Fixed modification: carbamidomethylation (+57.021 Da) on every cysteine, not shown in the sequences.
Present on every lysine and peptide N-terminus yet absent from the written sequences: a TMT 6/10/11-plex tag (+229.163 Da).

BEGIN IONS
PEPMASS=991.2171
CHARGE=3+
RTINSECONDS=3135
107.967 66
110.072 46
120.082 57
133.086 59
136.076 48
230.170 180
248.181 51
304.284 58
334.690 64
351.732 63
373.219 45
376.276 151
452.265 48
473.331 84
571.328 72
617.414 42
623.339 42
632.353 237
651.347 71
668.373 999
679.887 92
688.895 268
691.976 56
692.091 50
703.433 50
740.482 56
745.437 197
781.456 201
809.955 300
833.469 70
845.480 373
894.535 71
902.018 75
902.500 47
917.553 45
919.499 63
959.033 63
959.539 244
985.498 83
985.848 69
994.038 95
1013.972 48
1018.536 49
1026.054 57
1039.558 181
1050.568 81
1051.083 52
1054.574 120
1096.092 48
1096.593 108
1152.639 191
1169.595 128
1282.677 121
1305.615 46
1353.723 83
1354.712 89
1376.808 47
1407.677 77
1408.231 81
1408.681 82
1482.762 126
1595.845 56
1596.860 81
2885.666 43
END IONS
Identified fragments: 230.17 = cleaved tag, 334.69 = y6^2+, 351.73 = b2^2+, 373.22 = y3, 452.27 = int. PPTR, 571.33 = y5, 623.34 = b9-H2O^2+, 632.35 = b9^2+, 651.35 = y6-NH3, 668.37 = y6, 679.89 = b10-H2O^2+, 688.90 = b10^2+, 745.44 = b11^2+, 781.46 = y7, 809.96 = b12^2+, 845.48 = b13^2+, 894.54 = y8, 902.02 = b14^2+, 917.55 = b5, 959.54 = b15^2+, 1039.56 = b16^2+, 1054.57 = y9, 1096.09 = b17^2+, 1096.59 = b17^2+ isotope, 1152.64 = b18^2+, 1169.60 = y10, 1282.68 = y11, 1353.72 = y12, 1482.76 = y13, 1595.85 = y14, 1596.86 = y14 isotope
Peptide call: KDGSASGTTLLEALDCILPPTRPT - 0.99
Molecular formula: C123[13C]8H221N31[15N]2O42S
Precursor mass error: +6.5 ppm
Share of listed intensity explained: 70%
Termini: one end was not made by the enzyme
Order not shown by the fragments: K1-D2, G3-A5, S6-T9, P20-T21, R22-T24

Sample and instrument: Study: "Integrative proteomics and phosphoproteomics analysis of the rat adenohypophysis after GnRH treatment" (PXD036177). The sample was obtained from Rattus norvegicus. Sample conditions: material: adenohypophysis; multiplexed conditions: negative control and GnRH (gonadorelin) treated. Digestion protease: trypsin. Fragmentation was carried out by HCD, with Q Exactive HF as the instrument.